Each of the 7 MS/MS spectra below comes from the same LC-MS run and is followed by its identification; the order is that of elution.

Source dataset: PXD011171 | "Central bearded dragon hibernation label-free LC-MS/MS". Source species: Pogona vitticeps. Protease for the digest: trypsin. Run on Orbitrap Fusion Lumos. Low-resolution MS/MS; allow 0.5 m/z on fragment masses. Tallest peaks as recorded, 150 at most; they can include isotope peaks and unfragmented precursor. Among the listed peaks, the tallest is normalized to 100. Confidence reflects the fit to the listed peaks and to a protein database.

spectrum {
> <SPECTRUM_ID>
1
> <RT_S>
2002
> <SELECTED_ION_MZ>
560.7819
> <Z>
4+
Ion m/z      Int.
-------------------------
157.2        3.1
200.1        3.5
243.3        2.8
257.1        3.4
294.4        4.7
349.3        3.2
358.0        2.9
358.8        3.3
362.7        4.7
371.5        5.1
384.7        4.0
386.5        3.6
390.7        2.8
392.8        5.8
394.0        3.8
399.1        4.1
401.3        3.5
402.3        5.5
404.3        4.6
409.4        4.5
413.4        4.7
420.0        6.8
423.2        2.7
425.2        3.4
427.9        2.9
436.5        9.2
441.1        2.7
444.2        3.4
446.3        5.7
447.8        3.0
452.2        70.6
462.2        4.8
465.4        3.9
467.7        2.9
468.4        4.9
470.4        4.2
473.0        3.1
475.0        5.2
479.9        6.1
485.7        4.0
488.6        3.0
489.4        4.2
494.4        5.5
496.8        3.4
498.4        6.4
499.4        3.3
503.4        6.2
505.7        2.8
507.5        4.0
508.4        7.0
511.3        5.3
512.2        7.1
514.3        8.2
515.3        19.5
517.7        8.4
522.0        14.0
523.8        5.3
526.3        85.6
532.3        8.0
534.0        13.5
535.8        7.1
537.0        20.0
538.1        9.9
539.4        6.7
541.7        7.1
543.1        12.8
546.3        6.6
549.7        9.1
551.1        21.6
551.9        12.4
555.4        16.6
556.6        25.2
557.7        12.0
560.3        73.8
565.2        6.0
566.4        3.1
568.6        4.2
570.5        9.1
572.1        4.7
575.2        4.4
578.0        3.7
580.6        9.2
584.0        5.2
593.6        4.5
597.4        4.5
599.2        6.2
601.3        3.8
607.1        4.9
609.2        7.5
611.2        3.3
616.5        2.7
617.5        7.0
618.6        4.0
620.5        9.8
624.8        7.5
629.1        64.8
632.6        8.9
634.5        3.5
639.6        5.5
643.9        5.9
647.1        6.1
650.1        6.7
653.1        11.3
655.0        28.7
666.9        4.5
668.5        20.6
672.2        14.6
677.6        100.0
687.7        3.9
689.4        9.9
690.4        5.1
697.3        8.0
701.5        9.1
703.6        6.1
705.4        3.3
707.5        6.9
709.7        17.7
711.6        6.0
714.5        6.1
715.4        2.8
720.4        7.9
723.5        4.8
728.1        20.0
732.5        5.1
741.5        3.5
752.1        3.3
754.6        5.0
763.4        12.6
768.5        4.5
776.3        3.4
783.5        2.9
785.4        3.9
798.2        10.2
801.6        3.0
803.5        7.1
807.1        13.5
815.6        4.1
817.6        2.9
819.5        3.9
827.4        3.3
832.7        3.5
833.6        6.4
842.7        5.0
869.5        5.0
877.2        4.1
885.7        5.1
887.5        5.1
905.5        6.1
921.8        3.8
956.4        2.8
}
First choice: GAAGAAASASATPPSPGDAEGKRSR
Match confidence: 0.99
PTMs: none | Share of listed intensity explained: 29% | Cleavages seen: 10 of 24 | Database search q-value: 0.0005 | Species: Pogona vitticeps
Peak identities:
* 257.1 = b4
* 452.2 = y13+++ or b7-H2O
* 537.0 = y10++
* 556.6 = precursor-H2O++++
* 580.6 = y11++
* 629.1 = y12++
* 653.1 = b17-H2O++
* 668.5 = y13-H2O++
* 677.6 = y13++
* 728.1 = y14++
* 732.5 = y6
* 763.4 = y15++
* 803.5 = y7
* 807.1 = y16++
* 887.5 = b12

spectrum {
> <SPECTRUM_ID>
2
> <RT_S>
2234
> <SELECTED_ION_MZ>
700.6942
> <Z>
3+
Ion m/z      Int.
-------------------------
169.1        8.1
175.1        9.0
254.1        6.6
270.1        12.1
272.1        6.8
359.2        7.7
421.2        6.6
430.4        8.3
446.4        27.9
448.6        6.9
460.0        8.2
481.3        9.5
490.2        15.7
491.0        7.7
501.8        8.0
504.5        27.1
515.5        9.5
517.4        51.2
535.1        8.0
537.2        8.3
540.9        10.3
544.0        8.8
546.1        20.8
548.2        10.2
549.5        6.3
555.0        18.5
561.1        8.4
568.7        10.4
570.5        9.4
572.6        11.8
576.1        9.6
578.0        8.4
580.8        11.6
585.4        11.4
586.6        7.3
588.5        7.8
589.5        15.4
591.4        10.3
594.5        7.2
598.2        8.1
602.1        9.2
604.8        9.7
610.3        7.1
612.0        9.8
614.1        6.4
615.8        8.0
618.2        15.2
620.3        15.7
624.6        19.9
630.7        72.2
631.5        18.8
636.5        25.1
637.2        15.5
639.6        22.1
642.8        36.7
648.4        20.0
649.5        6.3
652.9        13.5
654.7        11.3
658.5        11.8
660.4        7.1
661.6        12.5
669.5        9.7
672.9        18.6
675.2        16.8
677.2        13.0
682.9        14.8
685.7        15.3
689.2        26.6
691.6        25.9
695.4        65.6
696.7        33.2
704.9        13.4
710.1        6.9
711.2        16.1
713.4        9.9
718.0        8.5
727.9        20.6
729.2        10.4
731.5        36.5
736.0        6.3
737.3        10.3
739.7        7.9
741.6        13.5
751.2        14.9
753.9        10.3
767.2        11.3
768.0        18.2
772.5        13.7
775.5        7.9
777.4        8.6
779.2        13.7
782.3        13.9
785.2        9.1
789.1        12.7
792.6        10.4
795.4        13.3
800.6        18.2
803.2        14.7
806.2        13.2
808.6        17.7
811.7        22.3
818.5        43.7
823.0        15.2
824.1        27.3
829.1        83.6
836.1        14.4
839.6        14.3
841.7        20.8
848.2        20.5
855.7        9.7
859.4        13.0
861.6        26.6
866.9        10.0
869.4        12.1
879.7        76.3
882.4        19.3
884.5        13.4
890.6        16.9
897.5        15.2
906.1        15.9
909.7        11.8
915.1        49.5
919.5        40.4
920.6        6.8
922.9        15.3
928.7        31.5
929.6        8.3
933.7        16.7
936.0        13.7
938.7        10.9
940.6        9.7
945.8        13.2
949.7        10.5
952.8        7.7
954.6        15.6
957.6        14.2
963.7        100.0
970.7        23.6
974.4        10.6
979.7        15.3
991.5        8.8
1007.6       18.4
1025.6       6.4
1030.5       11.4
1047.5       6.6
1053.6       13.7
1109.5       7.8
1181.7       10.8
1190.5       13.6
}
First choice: SSPATPRPSTAQTSTLASSPR
Match confidence: 0.99
PTMs: none | Share of listed intensity explained: 26% | Cleavages seen: 11 of 20 | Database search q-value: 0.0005 | Species: Pogona vitticeps
Peak identities:
* 175.1 = b2 or y1
* 359.2 = y3
* 446.4 = y4
* 517.4 = y5
* 591.4 = b12++
* 642.8 = y19+++
* 713.4 = y7-H2O
* 731.5 = y7
* 736.0 = b15++
* 792.6 = b16++
* 818.5 = y8
* 829.1 = y16++
* 879.7 = y17++
* 915.1 = y18++ or b19++
* 919.5 = y9
* 920.6 = y9 13C
* 963.7 = y19++ or b20++
* 1047.5 = y10
* 1053.6 = b11
* 1181.7 = b12

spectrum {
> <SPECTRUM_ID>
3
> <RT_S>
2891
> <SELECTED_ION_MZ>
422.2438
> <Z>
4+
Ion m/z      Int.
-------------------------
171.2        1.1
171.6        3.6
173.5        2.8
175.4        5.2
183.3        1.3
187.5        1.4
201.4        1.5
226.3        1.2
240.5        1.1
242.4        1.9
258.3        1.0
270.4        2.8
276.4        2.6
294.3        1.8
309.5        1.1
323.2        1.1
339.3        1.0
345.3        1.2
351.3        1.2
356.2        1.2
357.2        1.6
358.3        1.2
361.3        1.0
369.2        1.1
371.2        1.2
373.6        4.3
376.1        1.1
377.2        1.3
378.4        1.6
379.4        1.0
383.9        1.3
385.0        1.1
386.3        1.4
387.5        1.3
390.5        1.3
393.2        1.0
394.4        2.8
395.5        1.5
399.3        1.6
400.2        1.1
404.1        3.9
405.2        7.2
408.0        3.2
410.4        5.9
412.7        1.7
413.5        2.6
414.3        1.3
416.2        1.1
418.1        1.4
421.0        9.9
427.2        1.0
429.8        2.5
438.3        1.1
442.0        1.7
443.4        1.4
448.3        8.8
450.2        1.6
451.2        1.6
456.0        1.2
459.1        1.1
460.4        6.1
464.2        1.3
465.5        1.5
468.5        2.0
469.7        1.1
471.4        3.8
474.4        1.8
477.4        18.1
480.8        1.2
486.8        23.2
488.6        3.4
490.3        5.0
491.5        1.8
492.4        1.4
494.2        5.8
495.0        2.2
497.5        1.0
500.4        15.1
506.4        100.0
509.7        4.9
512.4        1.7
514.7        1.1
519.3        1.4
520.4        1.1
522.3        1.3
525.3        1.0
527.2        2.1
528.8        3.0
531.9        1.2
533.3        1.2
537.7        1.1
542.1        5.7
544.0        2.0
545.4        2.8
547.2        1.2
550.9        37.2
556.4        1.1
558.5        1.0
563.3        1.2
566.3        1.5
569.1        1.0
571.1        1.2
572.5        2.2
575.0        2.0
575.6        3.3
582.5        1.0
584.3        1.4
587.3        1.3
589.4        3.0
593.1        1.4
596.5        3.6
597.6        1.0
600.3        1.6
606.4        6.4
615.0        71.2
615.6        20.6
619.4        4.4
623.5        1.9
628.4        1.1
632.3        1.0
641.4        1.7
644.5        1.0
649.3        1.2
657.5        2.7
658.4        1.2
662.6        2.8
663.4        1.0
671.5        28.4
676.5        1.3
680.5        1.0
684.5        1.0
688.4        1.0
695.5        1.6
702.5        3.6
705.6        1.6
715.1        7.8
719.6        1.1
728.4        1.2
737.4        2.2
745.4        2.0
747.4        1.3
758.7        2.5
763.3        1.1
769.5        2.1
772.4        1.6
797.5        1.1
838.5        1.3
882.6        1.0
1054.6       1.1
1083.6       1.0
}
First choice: GLSSIKELRLESPTR
Match confidence: 0.99
PTMs: none | Share of listed intensity explained: 56% | Cleavages seen: 13 of 14 | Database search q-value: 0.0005 | Species: Pogona vitticeps
Peak identities:
* 175.4 = y1
* 276.4 = y2
* 429.8 = y7++
* 448.3 = y11+++
* 460.4 = y4
* 477.4 = y12+++ or y8-H2O++
* 486.8 = y8++
* 500.4 = y13-H2O+++
* 506.4 = y13+++
* 550.9 = y9++
* 572.5 = y5-NH3
* 589.4 = y5
* 615.0 = y10++
* 657.5 = b12++
* 671.5 = y11++
* 702.5 = y6
* 715.1 = y12++
* 758.7 = y13++

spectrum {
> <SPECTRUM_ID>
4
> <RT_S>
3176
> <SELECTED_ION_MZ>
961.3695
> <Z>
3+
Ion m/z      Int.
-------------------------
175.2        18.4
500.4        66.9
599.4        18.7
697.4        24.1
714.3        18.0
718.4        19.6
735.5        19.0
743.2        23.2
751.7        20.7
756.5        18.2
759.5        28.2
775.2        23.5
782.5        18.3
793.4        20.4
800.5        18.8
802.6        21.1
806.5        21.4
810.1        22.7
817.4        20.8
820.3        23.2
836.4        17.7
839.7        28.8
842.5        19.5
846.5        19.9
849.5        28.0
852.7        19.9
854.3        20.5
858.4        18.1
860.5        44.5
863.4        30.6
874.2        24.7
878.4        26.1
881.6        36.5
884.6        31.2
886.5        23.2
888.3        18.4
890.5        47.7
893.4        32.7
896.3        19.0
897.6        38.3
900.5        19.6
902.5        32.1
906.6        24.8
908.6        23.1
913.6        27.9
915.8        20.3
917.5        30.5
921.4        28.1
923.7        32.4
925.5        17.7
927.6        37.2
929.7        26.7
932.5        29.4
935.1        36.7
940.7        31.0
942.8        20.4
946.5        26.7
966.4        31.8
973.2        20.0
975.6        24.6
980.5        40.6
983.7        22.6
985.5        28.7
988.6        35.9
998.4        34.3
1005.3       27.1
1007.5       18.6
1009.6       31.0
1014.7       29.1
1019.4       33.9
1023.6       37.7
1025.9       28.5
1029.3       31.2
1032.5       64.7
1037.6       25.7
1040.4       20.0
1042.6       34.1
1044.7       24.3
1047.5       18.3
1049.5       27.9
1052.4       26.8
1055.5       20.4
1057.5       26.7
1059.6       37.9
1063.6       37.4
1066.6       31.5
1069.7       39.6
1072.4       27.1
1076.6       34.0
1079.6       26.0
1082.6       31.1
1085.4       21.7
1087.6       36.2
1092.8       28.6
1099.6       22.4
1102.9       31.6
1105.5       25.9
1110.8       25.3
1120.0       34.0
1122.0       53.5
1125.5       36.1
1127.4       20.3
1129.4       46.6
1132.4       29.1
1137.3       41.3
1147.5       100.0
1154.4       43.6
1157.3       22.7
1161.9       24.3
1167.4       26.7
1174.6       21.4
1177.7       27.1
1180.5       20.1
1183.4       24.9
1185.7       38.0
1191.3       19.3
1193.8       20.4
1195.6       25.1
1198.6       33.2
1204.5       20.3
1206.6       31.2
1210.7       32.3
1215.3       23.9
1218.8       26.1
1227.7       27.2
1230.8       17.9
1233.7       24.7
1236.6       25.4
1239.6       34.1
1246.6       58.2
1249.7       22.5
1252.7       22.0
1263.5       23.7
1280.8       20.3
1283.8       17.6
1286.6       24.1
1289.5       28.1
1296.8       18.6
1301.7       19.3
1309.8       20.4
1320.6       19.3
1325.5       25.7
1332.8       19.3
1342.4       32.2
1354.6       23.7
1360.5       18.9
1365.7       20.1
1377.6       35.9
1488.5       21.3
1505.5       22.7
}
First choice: NC(+57.02)FEGC(+57.02)QC(+57.02)NDGYMVDGDTC(+57.02)VPIDR
Match confidence: 0.90
PTMs: carbamidomethylation on C2, carbamidomethylation on C6, carbamidomethylation on C8 and carbamidomethylation on C19 | Share of listed intensity explained: 14% | Cleavages seen: 12 of 23 | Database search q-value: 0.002 | Species: Pogona vitticeps
Peak identities:
* 175.2 = y1
* 500.4 = y4
* 599.4 = y5
* 759.5 = y6
* 860.5 = y7
* 896.3 = b7
* 975.6 = y8
* 1032.5 = y9
* 1147.5 = y10
* 1246.6 = y11
* 1325.5 = b11-NH3
* 1342.4 = b11
* 1354.6 = b23++
* 1377.6 = y12
* 1505.5 = b12

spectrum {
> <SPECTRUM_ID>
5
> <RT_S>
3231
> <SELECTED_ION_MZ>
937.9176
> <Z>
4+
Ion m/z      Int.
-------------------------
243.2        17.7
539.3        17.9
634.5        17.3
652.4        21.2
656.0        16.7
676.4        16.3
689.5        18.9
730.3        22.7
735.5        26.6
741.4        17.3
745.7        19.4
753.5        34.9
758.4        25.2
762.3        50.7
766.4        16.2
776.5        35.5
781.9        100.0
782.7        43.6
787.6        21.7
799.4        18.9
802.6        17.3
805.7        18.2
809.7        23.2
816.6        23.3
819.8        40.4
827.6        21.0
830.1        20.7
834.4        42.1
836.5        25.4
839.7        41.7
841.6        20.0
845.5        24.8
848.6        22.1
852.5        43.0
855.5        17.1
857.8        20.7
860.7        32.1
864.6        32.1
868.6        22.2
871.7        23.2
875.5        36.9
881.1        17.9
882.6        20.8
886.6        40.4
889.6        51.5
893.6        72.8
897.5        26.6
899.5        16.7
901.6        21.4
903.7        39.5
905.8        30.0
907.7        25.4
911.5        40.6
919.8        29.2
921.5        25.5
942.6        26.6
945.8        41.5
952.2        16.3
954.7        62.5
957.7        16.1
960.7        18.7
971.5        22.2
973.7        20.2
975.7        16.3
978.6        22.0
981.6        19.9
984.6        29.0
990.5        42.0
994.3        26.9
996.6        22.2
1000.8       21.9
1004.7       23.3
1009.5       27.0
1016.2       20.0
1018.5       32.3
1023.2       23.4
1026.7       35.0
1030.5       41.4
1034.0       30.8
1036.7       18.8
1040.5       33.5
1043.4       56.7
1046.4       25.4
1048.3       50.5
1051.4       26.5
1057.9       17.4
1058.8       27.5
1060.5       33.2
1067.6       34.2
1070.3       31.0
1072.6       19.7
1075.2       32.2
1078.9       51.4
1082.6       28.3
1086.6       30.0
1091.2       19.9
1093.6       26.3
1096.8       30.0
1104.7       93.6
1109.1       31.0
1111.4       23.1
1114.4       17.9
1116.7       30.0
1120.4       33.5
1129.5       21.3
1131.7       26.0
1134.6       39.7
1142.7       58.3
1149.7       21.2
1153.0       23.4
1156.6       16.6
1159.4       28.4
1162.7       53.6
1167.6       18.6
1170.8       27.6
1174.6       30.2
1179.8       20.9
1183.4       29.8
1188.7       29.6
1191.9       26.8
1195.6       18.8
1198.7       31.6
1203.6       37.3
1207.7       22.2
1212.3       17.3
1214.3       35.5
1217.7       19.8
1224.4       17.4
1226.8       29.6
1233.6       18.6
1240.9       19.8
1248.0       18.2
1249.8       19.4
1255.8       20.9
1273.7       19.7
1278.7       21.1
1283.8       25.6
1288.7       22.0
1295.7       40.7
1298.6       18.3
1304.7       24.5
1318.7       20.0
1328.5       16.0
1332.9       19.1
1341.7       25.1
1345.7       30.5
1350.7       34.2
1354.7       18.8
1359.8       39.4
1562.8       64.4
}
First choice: ATAGHTITVSQDDGADDWETDPDFVNDVSEKEQR
Match confidence: 0.99
PTMs: none | Share of listed intensity explained: 21% | Cleavages seen: 18 of 33 | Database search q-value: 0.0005 | Species: Pogona vitticeps
Peak identities:
* 539.3 = b6
* 652.4 = b7
* 689.5 = y5
* 735.5 = b8-H2O
* 753.5 = b8
* 758.4 = y6-H2O
* 776.5 = y6
* 839.7 = y14++
* 852.5 = b9
* 875.5 = y7
* 921.5 = b18++ or b10-H2O
* 954.7 = y16++
* 990.5 = y8
* 1036.7 = b20++
* 1067.6 = b11
* 1104.7 = y9
* 1142.7 = b22++
* 1162.7 = y19++
* 1203.6 = y10
* 1226.8 = y21++ or y33+++
* 1273.7 = b24++
* 1341.7 = y23++
* 1350.7 = y11
* 1354.7 = b14
* 1562.8 = y13

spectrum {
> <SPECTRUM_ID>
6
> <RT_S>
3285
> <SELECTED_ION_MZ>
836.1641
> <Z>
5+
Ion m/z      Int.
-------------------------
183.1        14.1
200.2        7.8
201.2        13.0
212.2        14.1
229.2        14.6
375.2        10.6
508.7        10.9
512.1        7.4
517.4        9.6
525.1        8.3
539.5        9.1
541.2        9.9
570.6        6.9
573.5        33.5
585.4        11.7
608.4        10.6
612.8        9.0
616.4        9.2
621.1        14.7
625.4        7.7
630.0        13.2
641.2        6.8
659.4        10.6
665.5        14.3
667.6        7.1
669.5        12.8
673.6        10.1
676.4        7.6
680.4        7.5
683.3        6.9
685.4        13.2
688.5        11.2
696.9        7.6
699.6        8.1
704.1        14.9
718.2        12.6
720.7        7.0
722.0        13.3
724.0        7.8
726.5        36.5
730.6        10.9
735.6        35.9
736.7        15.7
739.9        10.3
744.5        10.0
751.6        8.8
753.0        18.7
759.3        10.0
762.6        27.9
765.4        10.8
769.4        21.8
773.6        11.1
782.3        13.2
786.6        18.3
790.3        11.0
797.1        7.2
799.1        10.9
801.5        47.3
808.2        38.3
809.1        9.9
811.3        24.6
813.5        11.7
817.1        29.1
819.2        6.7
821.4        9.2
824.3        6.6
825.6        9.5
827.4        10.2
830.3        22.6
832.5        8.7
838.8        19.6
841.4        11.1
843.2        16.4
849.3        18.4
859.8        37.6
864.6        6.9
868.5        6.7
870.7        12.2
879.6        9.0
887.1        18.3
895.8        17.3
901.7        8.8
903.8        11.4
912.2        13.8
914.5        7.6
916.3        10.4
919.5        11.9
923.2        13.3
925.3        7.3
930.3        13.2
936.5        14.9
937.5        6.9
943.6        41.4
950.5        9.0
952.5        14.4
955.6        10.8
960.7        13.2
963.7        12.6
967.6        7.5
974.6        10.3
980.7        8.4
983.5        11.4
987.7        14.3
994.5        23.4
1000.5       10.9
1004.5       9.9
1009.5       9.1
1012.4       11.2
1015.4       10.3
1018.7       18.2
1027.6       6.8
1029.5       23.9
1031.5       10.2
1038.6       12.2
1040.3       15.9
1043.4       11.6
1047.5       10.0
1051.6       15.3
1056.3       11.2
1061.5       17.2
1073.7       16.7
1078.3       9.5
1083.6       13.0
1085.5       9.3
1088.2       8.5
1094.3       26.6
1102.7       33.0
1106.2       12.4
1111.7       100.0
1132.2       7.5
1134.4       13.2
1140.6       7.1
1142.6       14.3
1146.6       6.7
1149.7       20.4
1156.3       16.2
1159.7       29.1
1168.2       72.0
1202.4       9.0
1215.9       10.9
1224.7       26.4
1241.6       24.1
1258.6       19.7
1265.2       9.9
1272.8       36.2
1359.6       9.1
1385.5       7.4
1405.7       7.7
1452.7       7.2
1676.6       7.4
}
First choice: QVYDSKYC(+57.02)LTPNYPIIGEDEDQYNHSHHNFYNSE
Match confidence: 0.90
PTMs: carbamidomethylation on C8 | Share of listed intensity explained: 20% | Cleavages seen: 11 of 33 | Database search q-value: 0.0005 | Species: Pogona vitticeps
Peak identities:
* 200.2 = a2
* 512.1 = y4
* 630.0 = b10++
* 641.2 = y5-H2O
* 659.4 = y5
* 735.6 = b12++
* 1047.5 = y8
* 1102.7 = y18-H2O++
* 1111.7 = y18++
* 1134.4 = y9
* 1140.6 = b9-NH3
* 1168.2 = y19++
* 1224.7 = y20++ or y30+++
* 1241.6 = b10-NH3
* 1258.6 = b10
* 1272.8 = y21++
* 1385.5 = y11
* 1452.7 = b12-NH3
* 1676.6 = y13

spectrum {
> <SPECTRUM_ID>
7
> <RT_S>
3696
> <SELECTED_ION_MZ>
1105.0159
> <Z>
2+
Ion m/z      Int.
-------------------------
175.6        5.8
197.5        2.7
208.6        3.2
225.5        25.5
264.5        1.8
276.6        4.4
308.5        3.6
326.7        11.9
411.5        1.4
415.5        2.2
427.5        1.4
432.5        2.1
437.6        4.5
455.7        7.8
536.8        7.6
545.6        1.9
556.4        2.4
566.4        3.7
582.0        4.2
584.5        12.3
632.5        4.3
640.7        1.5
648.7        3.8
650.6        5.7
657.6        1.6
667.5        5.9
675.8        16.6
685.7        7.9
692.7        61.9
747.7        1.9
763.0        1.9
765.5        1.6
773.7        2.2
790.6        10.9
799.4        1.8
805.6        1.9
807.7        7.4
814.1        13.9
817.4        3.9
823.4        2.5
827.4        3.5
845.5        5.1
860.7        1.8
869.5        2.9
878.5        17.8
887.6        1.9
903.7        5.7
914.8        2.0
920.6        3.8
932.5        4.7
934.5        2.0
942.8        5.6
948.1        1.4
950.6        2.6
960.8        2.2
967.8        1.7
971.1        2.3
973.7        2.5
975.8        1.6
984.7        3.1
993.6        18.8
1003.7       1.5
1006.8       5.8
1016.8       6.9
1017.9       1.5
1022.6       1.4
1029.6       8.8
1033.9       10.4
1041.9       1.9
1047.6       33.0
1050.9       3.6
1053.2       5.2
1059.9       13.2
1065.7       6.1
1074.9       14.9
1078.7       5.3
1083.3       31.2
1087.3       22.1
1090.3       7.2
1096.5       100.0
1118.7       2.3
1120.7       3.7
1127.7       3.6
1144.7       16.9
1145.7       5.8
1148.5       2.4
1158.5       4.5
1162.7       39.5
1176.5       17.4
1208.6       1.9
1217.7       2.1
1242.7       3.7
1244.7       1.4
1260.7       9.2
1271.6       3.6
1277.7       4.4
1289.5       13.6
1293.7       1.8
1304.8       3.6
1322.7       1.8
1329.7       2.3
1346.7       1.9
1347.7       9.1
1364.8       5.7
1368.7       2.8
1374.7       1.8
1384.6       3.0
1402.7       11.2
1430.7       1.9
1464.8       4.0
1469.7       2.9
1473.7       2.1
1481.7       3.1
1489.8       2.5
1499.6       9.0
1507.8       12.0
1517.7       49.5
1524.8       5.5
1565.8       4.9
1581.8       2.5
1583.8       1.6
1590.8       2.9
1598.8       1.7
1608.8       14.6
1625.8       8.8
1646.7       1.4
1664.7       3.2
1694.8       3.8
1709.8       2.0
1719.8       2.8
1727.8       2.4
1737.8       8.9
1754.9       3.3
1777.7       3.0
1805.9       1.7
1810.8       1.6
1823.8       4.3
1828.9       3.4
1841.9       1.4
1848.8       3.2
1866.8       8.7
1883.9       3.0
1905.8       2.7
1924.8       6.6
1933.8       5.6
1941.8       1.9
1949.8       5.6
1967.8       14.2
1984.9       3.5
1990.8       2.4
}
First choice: SHTEETC(+57.02)SDELIDFLRTR
Match confidence: 0.99
PTMs: carbamidomethylation on C7 | Share of listed intensity explained: 53% | Cleavages seen: 13 of 17 | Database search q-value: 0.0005 | Species: Pogona vitticeps
Peak identities:
* 432.5 = y3
* 556.4 = a5
* 566.4 = b5-H2O
* 582.0 = y9++
* 584.5 = b5
* 667.5 = b6-H2O
* 692.7 = y5
* 790.6 = y6-NH3
* 807.7 = y6
* 817.4 = a7
* 827.4 = b7-H2O
* 845.5 = b7
* 920.6 = y7
* 932.5 = b8
* 942.8 = y15++
* 1029.6 = b9-H2O
* 1033.9 = y8
* 1047.6 = b9
* 1096.5 = precursor-H2O++
* 1144.7 = y9-H2O
* 1148.5 = a10
* 1158.5 = b10-H2O
* 1162.7 = y9
* 1176.5 = b10
* 1260.7 = y10-NH3
* 1271.6 = b11-H2O
* 1277.7 = y10
* 1289.5 = b11
* 1347.7 = y11-NH3
* 1364.8 = y11
* 1384.6 = b12-H2O
* 1402.7 = b12
* 1489.8 = a13
* 1499.6 = b13-H2O
* 1507.8 = y12-NH3
* 1517.7 = b13
* 1524.8 = y12
* 1608.8 = y13-NH3
* 1625.8 = y13
* 1664.7 = b14
* 1737.8 = y14-NH3
* 1754.9 = y14
* 1777.7 = b15
* 1883.9 = y15